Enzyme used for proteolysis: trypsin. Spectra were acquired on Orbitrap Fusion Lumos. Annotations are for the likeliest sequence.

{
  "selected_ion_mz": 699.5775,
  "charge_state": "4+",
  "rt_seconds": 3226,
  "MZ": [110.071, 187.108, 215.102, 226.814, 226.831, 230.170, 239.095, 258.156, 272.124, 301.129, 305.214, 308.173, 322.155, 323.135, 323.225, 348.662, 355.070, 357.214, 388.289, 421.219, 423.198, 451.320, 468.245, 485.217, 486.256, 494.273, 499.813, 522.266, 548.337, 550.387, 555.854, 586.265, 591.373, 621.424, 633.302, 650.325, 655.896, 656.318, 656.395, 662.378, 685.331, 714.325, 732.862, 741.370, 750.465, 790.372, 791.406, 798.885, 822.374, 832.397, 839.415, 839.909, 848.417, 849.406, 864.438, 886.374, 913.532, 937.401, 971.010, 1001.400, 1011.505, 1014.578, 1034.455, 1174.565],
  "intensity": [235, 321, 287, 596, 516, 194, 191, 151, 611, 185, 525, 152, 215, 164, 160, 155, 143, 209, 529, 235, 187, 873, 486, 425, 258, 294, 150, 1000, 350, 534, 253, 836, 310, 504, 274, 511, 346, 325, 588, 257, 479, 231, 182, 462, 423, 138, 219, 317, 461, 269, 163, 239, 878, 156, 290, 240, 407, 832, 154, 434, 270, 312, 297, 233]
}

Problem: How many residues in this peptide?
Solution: The peptide has 21 residues.

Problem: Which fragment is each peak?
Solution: 322.16 y2 +M[Oxidation]R, 485.22 y3 +Y, 586.27 y4 +T, 714.33 y5 +Q, 886.37 y7 +GD, 1001.40 y8 +D, 215.10 b2 +VD, 272.12 b3 +G, 522.27 b5 +LH, 685.33 b6 +Y, 832.40 b7 +F, 1034.46 b9 +SD, 848.42 b12++ +NK[TMTpro]D, 656.32 b15+++ +VDG, 258.16 y2-CH4SO, 421.22 y3-CH4SO, 650.33 y5-CH4SO, 348.66 y5-H2O++, 822.37 y7-CH4SO, 937.40 y8-CH4SO, 839.42 b12-H2O++, 839.91 b12-NH3++, 187.11 a2, 494.27 a5, 308.17 internal-GLH, 423.20 internal-DGLH, 662.38 internal-DNK[TMTpro], 110.07 immonium H, 305.21 cleaved tag

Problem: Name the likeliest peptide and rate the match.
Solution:
1. VDGLHYFSDNK[TMTpro]DVDGDQTYM[Oxidation]R (99%)

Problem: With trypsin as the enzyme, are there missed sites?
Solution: The sequence shows 1: after K11.

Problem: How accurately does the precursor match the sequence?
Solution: The error is -0.7 ppm, given a calculated m/z of 699.5780.